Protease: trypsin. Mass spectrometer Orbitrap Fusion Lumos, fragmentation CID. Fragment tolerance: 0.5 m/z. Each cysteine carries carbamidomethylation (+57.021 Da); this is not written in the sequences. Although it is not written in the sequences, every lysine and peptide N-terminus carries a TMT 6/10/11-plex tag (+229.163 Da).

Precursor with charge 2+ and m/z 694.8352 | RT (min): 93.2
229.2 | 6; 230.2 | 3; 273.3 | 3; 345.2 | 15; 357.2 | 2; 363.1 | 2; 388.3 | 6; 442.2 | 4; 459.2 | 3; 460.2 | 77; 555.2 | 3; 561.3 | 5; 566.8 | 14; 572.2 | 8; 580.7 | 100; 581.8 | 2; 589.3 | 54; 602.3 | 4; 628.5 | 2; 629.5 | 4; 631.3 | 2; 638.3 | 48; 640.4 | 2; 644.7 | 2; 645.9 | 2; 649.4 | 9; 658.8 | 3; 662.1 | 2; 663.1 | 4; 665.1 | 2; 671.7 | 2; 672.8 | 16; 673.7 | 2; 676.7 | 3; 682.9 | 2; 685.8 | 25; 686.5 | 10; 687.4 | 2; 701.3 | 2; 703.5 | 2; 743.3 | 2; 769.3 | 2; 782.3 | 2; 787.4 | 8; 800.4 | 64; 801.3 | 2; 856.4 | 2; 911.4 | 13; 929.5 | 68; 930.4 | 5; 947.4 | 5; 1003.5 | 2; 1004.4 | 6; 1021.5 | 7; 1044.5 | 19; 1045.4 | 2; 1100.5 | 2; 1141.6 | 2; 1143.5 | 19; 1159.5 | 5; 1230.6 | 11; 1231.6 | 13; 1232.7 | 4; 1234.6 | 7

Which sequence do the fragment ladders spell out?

Precursor m/z = 694.8352, charge = 2+, neutral mass = 1387.656 Da.

y ions, from the C-terminus, starting at water plus a proton (19.018):
y2 229.2: +210.2 = tentatively L/I + P, order unknown
y ion 602.3: +373.1 = residues not identified by this step
y ion 800.4: +198.1 = tentatively P + T, or V + V, order unknown
y ion 929.5: +129.1 = E
y ion 1044.5: +115.0 = D
Delta mass, final y ion to intact peptide (MH+): 344.2 = D with the terminal +229.16

From a start of one proton (1.007), the b ions read from the N-terminal end:
b1 345.2: +344.2 = D with the terminal +229.16
b2 460.2: +115.0 = D
b3 589.3: +129.1 = E
b5 787.4: +198.1 = tentatively P + T, or V + V, order unknown
b6 947.4: +160.0 = C(+57.02)
b7 1004.4: +57.0 = G
Beyond the last b ion, up to the whole peptide (MH+, less water): 366.3 = residues not identified by this step

The complement of y 229.2 lies 156.1 from b 1004.4: R

Together the steps give DDE(198.1 Da)CGR(210.2 Da), with each open stretch written as its mass.

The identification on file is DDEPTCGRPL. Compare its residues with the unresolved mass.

PT weighs 198.100, for the gap of 198.1.
PL weighs 210.137, for the gap of 210.2.
Peptide mass: 1387.660 Da (calculated).

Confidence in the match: 0.99
Peak identities: y2 (229.2), y5 (602.3), y7 (800.4), y8 (929.5), y9 (1044.5), b1 (345.2), b2 (460.2), b3 (589.3), b5 (787.4), b6 (947.4), b7 (1004.4), b8²⁺ (580.7), y7-H2O (782.3), y8-H2O (911.4), b5-H2O (769.3), b8-NH3 (1143.5), a3 (561.3), precursor-H2O²⁺ (685.8), y7 13C (801.3), y8 13C (930.4), y9 13C (1045.4)